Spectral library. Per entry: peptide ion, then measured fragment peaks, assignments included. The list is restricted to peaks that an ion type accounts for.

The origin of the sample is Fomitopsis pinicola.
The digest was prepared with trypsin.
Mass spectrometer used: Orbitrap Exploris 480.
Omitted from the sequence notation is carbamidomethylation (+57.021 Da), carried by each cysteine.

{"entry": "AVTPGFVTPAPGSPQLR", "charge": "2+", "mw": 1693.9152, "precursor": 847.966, "masses": [155.083,171.114,302.151,401.218,513.318,712.394,754.422,922.511,1023.555,1122.627,1326.720,1423.779], "heights": [7.7,13.7,23.1,16.2,10.5,10.5,27.3,100.0,43.3,13.7,9.8,13.3], "assignment": ["int(PG)","b2","int(PGF)","int(PGFV)","y4","y14^2","y7","y9","y10","y11","y13","y14"]}
P(correct): 0.99

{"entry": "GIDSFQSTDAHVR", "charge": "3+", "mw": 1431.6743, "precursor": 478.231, "masses": [120.081,143.118,171.113,175.119,274.188,482.285,698.357,785.389,913.448], "heights": [47.6,100.0,17.2,20.2,7.4,7.7,10.2,44.9,18.3], "assignment": ["immonium F","a2","b2","y1","y2","y4","y6","y7","y8"]}
P(correct): 0.99